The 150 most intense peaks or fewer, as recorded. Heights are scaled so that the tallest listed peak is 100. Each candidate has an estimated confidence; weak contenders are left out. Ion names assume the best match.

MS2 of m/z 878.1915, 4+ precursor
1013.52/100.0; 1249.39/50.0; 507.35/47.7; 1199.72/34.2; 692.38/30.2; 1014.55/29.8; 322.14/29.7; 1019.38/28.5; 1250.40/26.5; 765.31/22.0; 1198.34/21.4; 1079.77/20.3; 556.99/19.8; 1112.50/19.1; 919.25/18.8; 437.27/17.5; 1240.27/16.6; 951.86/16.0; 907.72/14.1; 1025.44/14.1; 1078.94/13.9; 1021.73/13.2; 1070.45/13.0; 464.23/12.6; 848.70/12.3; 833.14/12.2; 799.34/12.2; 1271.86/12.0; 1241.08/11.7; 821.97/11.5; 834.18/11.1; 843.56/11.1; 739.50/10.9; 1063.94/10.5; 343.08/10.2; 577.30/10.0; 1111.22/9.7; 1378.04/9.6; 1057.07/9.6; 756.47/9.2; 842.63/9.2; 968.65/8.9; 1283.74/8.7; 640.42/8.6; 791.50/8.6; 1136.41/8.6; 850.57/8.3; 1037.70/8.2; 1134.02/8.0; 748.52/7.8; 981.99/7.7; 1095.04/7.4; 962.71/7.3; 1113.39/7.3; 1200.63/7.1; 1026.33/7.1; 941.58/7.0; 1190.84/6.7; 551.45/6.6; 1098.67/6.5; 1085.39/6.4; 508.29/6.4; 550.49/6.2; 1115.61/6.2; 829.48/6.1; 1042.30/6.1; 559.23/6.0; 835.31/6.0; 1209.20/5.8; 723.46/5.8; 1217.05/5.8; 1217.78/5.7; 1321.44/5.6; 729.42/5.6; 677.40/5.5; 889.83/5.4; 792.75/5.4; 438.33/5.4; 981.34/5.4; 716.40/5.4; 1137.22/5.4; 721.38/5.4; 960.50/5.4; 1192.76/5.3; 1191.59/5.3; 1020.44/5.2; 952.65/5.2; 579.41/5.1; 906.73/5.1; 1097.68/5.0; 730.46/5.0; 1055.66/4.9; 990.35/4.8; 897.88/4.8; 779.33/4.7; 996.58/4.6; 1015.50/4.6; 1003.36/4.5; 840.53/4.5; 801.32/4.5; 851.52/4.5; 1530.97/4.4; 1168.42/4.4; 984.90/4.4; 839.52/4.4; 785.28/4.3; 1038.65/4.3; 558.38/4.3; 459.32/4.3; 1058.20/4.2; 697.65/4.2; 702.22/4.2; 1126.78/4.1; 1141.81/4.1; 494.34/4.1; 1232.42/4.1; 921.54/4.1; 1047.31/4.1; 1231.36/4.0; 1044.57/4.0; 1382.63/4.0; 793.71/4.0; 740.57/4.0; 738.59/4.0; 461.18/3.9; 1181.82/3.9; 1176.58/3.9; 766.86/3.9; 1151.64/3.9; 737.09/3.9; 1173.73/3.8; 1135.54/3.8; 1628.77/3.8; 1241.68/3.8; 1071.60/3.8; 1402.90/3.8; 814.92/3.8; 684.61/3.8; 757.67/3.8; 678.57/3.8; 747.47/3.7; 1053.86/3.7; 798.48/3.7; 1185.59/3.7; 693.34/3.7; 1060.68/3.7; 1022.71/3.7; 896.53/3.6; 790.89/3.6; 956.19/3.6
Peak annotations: 322.14 y2; 343.08 b3; 437.27 y3; 438.33 y3+i; 507.35 y8^2; 556.99 y9^2; 756.47 b7; 799.34 b14^2 or y20^3; 829.48 y6; 907.72 y15^2; 951.86 y24^3; 968.65 b9; 1013.52 y8; 1014.55 y8+i; 1021.73 b18^2; 1025.44 y17^2 or b27^3; 1078.94 b19^2; 1112.50 y9; 1113.39 y9+i; 1115.61 b10; 1198.34 y20^2; 1199.72 b21^2; 1240.27 b22-18^2 or y10; 1249.39 b22^2; 1271.86 y21^2; 1378.04 y23^2
Candidate sequences:
1. LNDLNSVLVM[+15.9949]PTFHVPFTDLQVPSC[+47.9847]KLDFR	0.80

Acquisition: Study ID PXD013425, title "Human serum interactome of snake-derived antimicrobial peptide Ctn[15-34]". Taxon: Homo sapiens. Affinity-purified serum proteins reduced (DTT), alkylated (iodoacetamide), trypsin-digested in solution, desalted on UltraMicroSpin columns, analysed by LC-MS/MS on an LTQ-Orbitrap Velos Pro. Proteolytic enzyme: trypsin. For these measurements the instrument was LTQ Orbitrap Velos and fragmentation was done by CID. Fragment tolerance: 0.5 m/z.